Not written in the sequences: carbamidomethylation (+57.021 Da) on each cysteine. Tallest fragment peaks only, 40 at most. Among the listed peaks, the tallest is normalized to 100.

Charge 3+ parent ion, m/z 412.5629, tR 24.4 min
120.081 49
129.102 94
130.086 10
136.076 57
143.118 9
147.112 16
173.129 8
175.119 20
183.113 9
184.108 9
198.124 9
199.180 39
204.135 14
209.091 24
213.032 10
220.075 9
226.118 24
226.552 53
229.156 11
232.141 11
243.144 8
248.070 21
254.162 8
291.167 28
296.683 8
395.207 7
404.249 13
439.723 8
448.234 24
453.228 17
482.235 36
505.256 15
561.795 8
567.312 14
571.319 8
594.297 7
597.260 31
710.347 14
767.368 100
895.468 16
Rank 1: IINKGIDSYGR
Est. probability: 0.99
Runners-up: none
Theoretical neutral mass: 1234.6670 Da; Precursor error: -0.1 ppm; Intensity explained: 45%; Cleavages seen: 10 of 10; From protein: Micrococcal nuclease-like nuclease (Ferpe_1997, H9UEV2); Position in protein: 313-323
Ion assignments:
120.081 49 ?
129.102 94 ?
130.086 10 ?
136.076 57 Imm-Y
143.118 9 ?
147.112 16 ?
173.129 8 ?
175.119 20 y1
183.113 9 ?
184.108 9 ?
198.124 9 ?
199.180 39 a2
204.135 14 ?
209.091 24 ?
213.032 10 ?
220.075 9 ?
226.118 24 ?
226.552 53 ?
229.156 11 ?
232.141 11 y2
243.144 8 internal NK
248.070 21 ?
254.162 8 ?
291.167 28 ?
296.683 8 ?
395.207 7 y3
404.249 13 ?
439.723 8 y8-NH3²⁺
448.234 24 y8²⁺
453.228 17 ?
482.235 36 y4
505.256 15 y9²⁺
561.795 8 y10²⁺
567.312 14 ?
571.319 8 ?
594.297 7 ?
597.260 31 y5
710.347 14 y6
767.368 100 y7
895.468 16 y8

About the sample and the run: Sample source (organism): Fervidobacterium pennivorans DSM 9078. Experimental condition: strain: DSM 9078; genome: CP003260. The protein sample was treated with trypsin for digestion. Instrument of acquisition: Orbitrap Exploris 480.